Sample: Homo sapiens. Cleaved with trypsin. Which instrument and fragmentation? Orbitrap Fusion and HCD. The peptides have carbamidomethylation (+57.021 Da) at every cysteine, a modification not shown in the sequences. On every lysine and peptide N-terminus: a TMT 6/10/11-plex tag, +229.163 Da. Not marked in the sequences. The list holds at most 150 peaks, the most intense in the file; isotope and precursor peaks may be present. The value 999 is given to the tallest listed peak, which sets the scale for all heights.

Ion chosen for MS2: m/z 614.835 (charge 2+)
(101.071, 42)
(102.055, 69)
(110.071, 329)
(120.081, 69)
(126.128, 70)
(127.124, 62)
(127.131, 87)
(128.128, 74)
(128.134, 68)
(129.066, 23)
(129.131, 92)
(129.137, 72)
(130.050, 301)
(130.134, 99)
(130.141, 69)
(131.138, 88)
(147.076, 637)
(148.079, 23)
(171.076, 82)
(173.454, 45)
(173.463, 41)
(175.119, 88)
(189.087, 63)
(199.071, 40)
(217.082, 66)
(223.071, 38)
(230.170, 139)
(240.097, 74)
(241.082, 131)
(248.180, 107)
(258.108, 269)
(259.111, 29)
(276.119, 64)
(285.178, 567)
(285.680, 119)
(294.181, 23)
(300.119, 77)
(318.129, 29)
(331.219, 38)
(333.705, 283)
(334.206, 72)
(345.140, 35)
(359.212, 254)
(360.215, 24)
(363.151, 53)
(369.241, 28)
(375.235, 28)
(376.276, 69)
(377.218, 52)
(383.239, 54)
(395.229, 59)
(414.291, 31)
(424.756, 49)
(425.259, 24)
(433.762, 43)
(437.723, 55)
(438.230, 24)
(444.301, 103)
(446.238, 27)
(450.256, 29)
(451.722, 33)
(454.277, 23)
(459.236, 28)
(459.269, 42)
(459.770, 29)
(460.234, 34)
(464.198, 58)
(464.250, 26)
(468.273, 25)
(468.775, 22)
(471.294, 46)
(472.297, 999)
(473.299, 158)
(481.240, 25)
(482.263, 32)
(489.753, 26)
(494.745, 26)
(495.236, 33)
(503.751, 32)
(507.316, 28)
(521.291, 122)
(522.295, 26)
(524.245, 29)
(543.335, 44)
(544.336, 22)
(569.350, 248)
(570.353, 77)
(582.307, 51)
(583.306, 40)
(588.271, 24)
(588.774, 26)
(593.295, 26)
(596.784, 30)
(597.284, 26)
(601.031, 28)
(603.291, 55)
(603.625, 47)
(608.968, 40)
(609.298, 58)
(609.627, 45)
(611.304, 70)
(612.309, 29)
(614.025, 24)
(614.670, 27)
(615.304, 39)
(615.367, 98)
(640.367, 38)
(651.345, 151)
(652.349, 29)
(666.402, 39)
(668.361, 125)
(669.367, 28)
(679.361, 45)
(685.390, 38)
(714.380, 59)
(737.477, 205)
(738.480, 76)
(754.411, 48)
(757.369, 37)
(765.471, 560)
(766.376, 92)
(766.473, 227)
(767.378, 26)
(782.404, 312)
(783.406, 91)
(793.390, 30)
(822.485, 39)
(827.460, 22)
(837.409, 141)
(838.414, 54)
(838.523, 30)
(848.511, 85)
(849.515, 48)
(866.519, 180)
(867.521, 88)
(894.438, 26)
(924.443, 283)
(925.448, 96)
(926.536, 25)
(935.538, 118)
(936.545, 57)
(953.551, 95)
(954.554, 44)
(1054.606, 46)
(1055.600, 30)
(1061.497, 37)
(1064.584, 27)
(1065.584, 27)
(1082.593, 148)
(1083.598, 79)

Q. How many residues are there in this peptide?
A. 9 amino acid residues.

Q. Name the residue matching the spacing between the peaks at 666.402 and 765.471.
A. The interval measures 99.069 and matches valine (V), residue mass 99.068.

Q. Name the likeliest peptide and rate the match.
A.
#1 ELPPVTSEQ (high)

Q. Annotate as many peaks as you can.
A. {"147.076": "y1", "276.119": "y2", "363.151": "y3", "464.198": "y4", "757.369": "y7", "359.212": "b1", "472.297": "b2", "569.350": "b3", "666.402": "b4", "765.471": "b5", "866.519": "b6", "953.551": "b7", "1082.593": "b8", "129.066": "y1-H2O", "258.108": "y2-H2O", "345.140": "y3-H2O", "848.511": "b6-H2O", "935.538": "b7-H2O", "1064.584": "b8-H2O", "331.219": "a1", "444.301": "a2", "737.477": "a5", "838.523": "a6", "171.076": "int. TS-H2O", "189.087": "int. TS", "199.071": "int. SE-H2O", "217.082": "int. SE", "294.181": "int. PPV", "300.119": "int. TSE-H2O", "318.129": "int. TSE", "395.229": "int. PPVT", "482.263": "int. PPVTS", "611.304": "int. PPVTSE", "101.071": "imm Q", "102.055": "imm E", "230.170": "whole tag", "126.128": "tag reporter", "127.124": "tag reporter", "127.131": "tag reporter", "128.128": "tag reporter", "128.134": "tag reporter", "129.131": "tag reporter", "129.137": "tag reporter", "130.134": "tag reporter", "130.141": "tag reporter", "131.138": "tag reporter", "148.079": "y1 M+1", "259.111": "y2-H2O M+1", "360.215": "b1 M+1", "473.299": "b2 M+1", "570.353": "b3 M+1", "612.309": "int. PPVTSE M+1", "738.480": "a5 M+1", "766.473": "b5 M+1", "849.515": "b6-H2O M+1", "867.521": "b6 M+1", "936.545": "b7-H2O M+1", "954.554": "b7 M+1", "1065.584": "b8-H2O M+1", "1083.598": "b8 M+1"}
Apparently also in the isolation window: GYAFNHSADFETVR, 3+, precursor 614.97. Ions: y1 175.119, y3 375.235, b2 450.256, b3 521.291, y5 651.345, b4 668.361, y6 766.376, b5 782.404, y7 837.409, y8 924.443, y9 1061.497